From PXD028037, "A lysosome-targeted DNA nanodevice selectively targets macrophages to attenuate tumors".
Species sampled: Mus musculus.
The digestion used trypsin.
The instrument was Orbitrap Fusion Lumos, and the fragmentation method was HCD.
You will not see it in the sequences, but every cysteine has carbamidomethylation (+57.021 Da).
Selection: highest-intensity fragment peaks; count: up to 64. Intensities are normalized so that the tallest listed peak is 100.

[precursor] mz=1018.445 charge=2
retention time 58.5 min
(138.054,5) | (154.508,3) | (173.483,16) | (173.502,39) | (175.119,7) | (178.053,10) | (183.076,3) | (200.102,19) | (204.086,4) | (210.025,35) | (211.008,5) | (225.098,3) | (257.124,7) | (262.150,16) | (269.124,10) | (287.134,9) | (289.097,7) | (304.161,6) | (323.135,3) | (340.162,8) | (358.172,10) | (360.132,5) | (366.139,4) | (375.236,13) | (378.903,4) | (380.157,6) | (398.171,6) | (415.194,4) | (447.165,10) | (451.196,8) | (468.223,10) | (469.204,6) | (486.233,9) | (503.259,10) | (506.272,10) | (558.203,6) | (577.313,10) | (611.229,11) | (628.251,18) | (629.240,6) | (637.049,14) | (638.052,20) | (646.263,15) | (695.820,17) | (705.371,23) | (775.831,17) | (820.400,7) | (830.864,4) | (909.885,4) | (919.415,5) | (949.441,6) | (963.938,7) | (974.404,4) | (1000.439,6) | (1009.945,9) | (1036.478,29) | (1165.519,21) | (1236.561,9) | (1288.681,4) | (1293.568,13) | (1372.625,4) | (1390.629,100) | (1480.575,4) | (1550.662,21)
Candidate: AQGTQCPGAESEDQAMLSR
ID confidence: 99%
Chemical formula: C79H130N26O33S2; Cleavages seen: 17 of 18; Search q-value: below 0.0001; Protein match: Apolipoprotein B receptor (Apobr, Q8VBT6); Residues: 253-271; Measured neutral mass: 2034.875 Da; Order not fixed by the main ion series: A1-Q2
Fragment matches: y1 175.119; b2-NH3 183.076; b2 200.102; b3 257.124; y2 262.150; QGT-H2O internal 269.124; QGT internal 287.134; QC internal 289.097; b4-H2O 340.162; b4 358.172; y3 375.236; QGTQ internal 415.194; GTQC internal 447.165; b5-H2O 468.223; b5-NH3 469.204; b5 486.233; y4 506.272; y5 577.313; b6-H2O 628.251; b6-NH3 629.240; b6 646.263; y13^2 695.820; y6 705.371; y14^2 775.831; y7 820.400; y15-H2O^2 830.864; y17-H2O^2 909.885; y8 949.441; y18-NH3^2 974.404; parent-NH3^2 1009.945; y9 1036.478; y10 1165.519; y11 1236.561; y12 1293.568; y13-H2O 1372.625; y13 1390.629; y14 1550.662